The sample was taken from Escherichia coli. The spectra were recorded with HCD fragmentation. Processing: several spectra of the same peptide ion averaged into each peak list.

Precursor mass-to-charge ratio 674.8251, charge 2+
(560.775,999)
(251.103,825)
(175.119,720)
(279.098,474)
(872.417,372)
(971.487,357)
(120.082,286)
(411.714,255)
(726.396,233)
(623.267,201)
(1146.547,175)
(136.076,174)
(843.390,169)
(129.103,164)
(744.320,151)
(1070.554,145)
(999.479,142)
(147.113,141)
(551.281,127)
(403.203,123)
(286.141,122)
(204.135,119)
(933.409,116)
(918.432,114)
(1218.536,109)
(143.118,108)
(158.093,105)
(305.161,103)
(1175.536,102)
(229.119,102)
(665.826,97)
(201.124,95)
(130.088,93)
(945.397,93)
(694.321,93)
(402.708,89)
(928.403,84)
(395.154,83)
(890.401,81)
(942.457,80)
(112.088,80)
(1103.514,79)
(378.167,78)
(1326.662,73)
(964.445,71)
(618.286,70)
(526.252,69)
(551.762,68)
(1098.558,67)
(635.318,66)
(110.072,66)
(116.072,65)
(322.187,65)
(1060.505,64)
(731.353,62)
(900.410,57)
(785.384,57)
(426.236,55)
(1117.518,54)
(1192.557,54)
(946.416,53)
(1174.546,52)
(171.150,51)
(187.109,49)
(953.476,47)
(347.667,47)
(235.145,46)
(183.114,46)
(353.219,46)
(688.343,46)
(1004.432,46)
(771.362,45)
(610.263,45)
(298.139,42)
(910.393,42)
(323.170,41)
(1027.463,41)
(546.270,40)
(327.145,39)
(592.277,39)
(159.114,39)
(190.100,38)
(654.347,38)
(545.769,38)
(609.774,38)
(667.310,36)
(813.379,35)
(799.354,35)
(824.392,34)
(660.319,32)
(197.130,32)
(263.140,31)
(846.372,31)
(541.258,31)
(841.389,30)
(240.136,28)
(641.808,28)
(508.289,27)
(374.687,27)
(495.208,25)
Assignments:
* 129.103 = y1-H2O
* 130.088 = y1-NH3
* 136.076 = imm Y
* 147.113 = y1
* 187.109 = y2-NH3
* 204.135 = y2
* 251.103 = a2
* 279.098 = b2
* 378.167 = b3
* 395.154 = internal-D[Cation:Na]SLG
* 541.258 = y5
* 654.347 = y6
* 665.826 = precursor-H2O²⁺
* 785.384 = y7
* 872.417 = y8
* 945.397 = b8
* 946.416 = b8 13C
* 953.476 = y9-H2O
* 971.487 = y9
* 1070.554 = y10
Likeliest peptide: DYVVSMLDSLGK with a sodium ion in place of a proton (+21.982 Da); the site is not settled
Reliability: firm, 99%
Source protein: Cytosol non-specific dipeptidase (pepD, P15288)
Location: 373-384
Protein's organism: Escherichia coli